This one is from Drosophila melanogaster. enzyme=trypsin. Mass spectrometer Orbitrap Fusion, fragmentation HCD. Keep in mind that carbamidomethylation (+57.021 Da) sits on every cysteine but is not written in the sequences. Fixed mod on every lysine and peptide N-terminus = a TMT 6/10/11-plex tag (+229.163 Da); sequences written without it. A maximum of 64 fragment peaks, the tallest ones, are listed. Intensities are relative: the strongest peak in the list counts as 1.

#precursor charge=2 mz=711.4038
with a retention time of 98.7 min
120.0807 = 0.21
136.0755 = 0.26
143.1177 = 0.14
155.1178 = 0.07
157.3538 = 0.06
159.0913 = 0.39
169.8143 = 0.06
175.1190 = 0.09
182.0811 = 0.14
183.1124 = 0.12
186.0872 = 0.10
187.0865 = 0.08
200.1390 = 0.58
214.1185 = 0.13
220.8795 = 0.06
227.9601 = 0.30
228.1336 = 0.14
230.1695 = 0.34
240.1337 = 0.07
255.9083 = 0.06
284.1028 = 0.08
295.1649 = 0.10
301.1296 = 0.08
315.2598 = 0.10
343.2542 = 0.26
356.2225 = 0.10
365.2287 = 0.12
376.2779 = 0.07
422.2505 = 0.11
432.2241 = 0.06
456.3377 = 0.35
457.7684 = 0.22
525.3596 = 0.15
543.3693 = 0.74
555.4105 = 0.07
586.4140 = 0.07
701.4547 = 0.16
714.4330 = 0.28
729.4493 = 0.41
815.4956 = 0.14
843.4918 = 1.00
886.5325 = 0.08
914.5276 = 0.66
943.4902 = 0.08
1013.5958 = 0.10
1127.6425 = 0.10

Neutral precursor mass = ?
M = (m/z − 1.00728) × 2 = 1420.793 Da.

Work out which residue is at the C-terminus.
Y (tyrosine).

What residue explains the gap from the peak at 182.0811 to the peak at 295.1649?
Here the gap is 113.0838, a match for leucine or isoleucine (L/I) with its residue mass of 113.0841.

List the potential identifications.
ILSWNAVNLY
Assignment confidence: 0.99

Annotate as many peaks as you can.
136.0755	imm(Y)
159.0913	imm(W)
182.0811	y1
186.0872	internal-NA
200.1390	internal-NL-CO
214.1185	internal-VN
228.1336	internal-NL
230.1695	tag ion
295.1649	y2
301.1296	internal-WN
315.2598	a1
343.2542	b1
456.3377	b2
525.3596	b3-H2O
543.3693	b3
701.4547	a4
729.4493	b4
815.4956	a5
843.4918	b5
886.5325	a6
914.5276	b6
1013.5958	b7
1127.6425	b8